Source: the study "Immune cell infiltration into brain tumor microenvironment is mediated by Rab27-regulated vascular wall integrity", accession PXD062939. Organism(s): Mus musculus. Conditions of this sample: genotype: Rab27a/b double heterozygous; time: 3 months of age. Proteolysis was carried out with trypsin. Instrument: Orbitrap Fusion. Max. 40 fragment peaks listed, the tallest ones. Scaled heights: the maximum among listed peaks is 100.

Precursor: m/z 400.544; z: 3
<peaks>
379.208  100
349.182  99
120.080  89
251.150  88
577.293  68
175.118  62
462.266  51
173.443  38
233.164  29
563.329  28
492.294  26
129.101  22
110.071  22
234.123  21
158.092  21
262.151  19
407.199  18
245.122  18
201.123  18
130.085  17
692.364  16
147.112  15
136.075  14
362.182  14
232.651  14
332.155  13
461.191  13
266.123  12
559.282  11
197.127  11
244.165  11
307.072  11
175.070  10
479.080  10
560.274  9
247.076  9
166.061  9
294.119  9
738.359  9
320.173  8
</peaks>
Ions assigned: 175.118 is y1+ | 262.151 is y2+ | 349.182 is y3+ | 462.266 is y4+ | 577.293 is y5+ | 251.150 is b2+ | 379.208 is b3+ | 492.294 is b4+ | 738.359 is b6+ | 158.092 is y1-NH3+ | 245.122 is y2-NH3+ | 332.155 is y3-NH3+ | 559.282 is y5-H2O+ | 362.182 is b3-NH3+ | 175.070 is internal SS | 201.123 is internal LS | 247.076 is internal MD | 266.123 is internal HQ | 110.071 is immonium H
Proposed sequence: LHQLMDLSSR
How sure: 0.99
Protein: Heat shock 70 kDa protein 12B (Hspa12b, Q9CZJ2)
Protein positions: 255-264
Measured neutral mass: 1198.610 Da
Order not fixed by the main ion series: L1-H2